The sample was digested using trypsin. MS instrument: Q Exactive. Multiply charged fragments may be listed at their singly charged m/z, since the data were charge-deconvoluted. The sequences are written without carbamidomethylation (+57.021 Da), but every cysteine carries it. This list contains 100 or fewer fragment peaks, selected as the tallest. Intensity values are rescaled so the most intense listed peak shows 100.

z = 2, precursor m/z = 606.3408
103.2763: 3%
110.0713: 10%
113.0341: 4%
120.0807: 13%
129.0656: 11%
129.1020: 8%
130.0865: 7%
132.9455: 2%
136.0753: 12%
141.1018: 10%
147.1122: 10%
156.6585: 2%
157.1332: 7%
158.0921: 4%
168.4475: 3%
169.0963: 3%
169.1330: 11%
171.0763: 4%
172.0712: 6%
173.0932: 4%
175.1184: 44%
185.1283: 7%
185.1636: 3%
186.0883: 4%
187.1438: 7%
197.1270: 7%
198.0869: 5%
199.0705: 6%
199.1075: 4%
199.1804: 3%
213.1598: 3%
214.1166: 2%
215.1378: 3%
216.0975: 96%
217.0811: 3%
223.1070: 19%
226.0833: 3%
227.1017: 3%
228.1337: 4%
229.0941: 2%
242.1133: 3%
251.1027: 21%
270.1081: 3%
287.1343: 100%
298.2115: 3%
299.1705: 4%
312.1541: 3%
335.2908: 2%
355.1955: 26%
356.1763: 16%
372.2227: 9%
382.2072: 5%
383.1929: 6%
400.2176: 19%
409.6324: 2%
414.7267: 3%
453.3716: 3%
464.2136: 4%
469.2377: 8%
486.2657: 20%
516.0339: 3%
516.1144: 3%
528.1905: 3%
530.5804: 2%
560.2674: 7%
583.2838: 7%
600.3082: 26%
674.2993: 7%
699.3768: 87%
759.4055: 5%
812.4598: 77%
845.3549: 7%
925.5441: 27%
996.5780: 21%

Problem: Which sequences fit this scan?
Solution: TNALIVNPVDR (99%)

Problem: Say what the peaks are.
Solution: int AL-CO at 157.1332, y(1)-NH3 at 158.0921, int PV-CO at 169.1330, y(1) at 175.1184, int AL at 185.1283, int IV-CO at 185.1636, int NA at 186.0883, int PV at 197.1270, b(2)-H2O at 198.0869, b(2)-NH3 at 199.0705, int IV at 213.1598, int VN at 214.1166, b(2) at 216.0975, b(3)-NH3 at 270.1081, b(3) at 287.1343, int ALI at 298.2115, int NAL at 299.1705, int PVD at 312.1541, a(4) at 372.2227, b(4)-H2O at 382.2072, b(4)-NH3 at 383.1929, b(4) at 400.2176, y(4)-NH3 at 469.2377, y(4) at 486.2657, y(5)-NH3 at 583.2838, y(5) at 600.3082, y(6) at 699.3768, y(7) at 812.4598, y(8) at 925.5441, y(9) at 996.5780

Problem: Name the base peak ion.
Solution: m/z 287.1343, ion b(3), the first 3 residues (TNA), charge 1+.

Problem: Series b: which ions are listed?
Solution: b2, b3 and b4.

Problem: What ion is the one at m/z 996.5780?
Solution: The peak at m/z 996.5780 is the ion y(9), which here means the last 9 residues (ALIVNPVDR), charge 1+.

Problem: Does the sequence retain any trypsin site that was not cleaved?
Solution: None were missed.